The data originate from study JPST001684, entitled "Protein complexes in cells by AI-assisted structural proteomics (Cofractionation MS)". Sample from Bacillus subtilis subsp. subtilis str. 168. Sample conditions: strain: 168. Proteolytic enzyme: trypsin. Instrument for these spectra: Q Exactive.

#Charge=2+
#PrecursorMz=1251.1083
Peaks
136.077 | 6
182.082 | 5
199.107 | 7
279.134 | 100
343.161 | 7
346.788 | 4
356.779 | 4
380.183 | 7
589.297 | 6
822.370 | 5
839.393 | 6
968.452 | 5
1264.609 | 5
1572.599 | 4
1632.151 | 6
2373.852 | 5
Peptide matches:
1) LYGYDNIPSTLPETAGTTGGLTPY	60%
2) other	40%
Fragment annotation: immonium Y (136.08); y(1) (182.08); int TP (199.11); y(2) (279.13); int DNI (343.16); y(3) (380.18); y(6)-H2O (589.30); b(7)-NH3 (822.37); b(7) (839.39); y(13) (1264.61)